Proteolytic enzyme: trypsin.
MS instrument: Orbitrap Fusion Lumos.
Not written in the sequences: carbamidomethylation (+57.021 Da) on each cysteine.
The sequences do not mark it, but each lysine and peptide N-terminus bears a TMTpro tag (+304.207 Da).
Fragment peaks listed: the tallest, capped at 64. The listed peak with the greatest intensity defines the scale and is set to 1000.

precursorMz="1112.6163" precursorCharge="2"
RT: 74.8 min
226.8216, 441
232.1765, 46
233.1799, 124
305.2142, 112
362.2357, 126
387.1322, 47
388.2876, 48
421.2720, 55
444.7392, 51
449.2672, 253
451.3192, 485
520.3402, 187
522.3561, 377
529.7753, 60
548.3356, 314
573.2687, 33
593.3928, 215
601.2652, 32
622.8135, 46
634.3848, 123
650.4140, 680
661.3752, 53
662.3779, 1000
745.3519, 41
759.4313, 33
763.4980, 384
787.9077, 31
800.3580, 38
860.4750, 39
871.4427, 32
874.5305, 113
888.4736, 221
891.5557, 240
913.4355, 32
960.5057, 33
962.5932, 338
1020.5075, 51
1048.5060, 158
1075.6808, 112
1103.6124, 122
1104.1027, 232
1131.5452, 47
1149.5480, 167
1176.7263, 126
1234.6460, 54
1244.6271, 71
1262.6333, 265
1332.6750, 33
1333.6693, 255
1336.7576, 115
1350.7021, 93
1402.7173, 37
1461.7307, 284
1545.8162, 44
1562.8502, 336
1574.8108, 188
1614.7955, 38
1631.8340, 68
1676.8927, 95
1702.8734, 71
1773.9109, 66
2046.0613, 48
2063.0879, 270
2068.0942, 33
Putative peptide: GSVNPECTLAQLGAAK
Reliability: very strong
Could also be: nothing close
PTMs: only the fixed ones
Formula: C83[13C]14H164N22[15N]4O30S
Calculated mass: 2223.2178 Da
Intensity explained: 84%
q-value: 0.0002
Order not fixed by the main ion series: none
Interpreted peaks: 305.2142 = tag ion; 362.2357 = b1; 387.1322 = internal-PEC; 421.2720 = a2; 449.2672 = b2; 451.3192 = y1; 520.3402 = a3; 522.3561 = y2; 548.3356 = b3; 593.3928 = y3; 601.2652 = internal-PECTL; 634.3848 = a4; 650.4140 = y4; 662.3779 = b4; 759.4313 = b5; 763.4980 = y5; 860.4750 = a6; 871.4427 = b6-NH3; 874.5305 = y6-NH3; 888.4736 = b6; 891.5557 = y6; 962.5932 = y7; 1020.5075 = a7; 1048.5060 = b7; 1075.6808 = y8; 1103.6124 = parent-H2O^2+; 1104.1027 = parent-NH3^2+; 1131.5452 = b8-H2O; 1149.5480 = b8; 1176.7263 = y9; 1234.6460 = a9; 1244.6271 = b9-H2O; 1262.6333 = b9; 1333.6693 = b10; 1336.7576 = y10; 1461.7307 = b11; 1545.8162 = y12-NH3; 1562.8502 = y12; 1574.8108 = b12; 1614.7955 = b13-NH3; 1631.8340 = b13; 1676.8927 = y13; 1702.8734 = b14; 1773.9109 = b15